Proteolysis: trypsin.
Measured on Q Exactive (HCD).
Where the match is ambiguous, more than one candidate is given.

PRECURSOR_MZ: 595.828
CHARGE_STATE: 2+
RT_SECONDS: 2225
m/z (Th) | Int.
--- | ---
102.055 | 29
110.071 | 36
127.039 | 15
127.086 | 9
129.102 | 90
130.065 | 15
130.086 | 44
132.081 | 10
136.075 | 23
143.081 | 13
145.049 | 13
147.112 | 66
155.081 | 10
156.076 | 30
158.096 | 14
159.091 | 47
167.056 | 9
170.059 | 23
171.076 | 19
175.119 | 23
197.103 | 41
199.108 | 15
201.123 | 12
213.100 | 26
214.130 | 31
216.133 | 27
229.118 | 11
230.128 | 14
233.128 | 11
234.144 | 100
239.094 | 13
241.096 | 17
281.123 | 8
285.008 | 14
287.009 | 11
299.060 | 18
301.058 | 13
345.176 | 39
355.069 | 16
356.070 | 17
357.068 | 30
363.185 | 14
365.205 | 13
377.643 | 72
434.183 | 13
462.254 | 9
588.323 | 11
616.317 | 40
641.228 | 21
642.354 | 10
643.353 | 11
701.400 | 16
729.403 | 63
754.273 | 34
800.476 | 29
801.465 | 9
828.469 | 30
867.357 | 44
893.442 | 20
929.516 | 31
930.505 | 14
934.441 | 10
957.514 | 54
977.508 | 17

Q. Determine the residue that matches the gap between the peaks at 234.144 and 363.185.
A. Observed difference: 129.041. Matching residue: glutamate (E). Residue mass: 129.043.

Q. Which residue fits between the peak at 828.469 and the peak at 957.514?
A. The step is 129.045; glutamate (E) has residue mass 129.043 and matches it.

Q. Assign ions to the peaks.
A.
234.144	y2
129.102	y1-H2O
147.112	y1
729.403	b7
957.514	b9
130.086	y1-NH3
197.103	b2-NH3
616.317	b6
345.176	y3-H2O
214.130	b2
929.516	a9
828.469	b8
800.476	a8
102.055	immonium E
216.133	y2-H2O
136.075	immonium Y
363.185	y3
365.205	b7++
588.323	a6
462.254	y4

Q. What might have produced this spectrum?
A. {"GRPYAALVESK": "almost certain, 99%"}

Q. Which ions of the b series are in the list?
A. b2, b6, b7, b8 and b9.